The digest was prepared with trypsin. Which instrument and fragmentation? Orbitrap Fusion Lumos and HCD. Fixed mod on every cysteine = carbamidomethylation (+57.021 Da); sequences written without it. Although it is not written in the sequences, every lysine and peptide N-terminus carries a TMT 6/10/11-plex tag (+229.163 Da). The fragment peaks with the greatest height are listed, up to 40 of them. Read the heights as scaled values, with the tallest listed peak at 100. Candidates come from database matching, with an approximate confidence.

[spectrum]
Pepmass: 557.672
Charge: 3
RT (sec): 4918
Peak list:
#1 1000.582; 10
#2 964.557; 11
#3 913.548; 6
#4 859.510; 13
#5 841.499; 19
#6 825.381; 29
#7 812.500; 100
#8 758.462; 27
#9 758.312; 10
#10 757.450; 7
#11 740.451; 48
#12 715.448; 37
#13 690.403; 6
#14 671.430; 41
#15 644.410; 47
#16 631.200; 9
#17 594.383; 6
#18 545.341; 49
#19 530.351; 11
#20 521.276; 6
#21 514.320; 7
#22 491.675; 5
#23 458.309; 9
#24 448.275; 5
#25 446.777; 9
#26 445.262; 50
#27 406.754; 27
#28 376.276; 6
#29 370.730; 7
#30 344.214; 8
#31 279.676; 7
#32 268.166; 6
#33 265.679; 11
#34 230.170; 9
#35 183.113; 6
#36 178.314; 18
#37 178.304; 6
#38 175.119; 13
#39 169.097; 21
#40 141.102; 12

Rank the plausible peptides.
NTLLSTPAVSAVIR - almost certain, 99%

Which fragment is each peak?
141.102 -> internal PA-CO | 169.097 -> internal PA | 175.119 -> y(1) | 230.170 -> whole tag | 268.166 -> internal PAV | 344.214 -> b(1) | 406.754 -> y(8) 2+ | 445.262 -> b(2) | 448.275 -> y(9)-H2O 2+ | 458.309 -> y(4) | 530.351 -> a(3) | 545.341 -> y(5) | 644.410 -> y(6) | 671.430 -> b(4) | 715.448 -> y(7) | 740.451 -> b(5)-H2O | 758.462 -> b(5) | 812.500 -> y(8) | 841.499 -> b(6)-H2O | 859.510 -> b(6) | 913.548 -> y(9) | 1000.582 -> y(10)

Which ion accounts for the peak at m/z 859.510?
The m/z 859.510 peak is b(6), meaning the first 6 residues (NTLLST), charge 1+.

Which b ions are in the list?
b1, b2, b4, b5 and b6.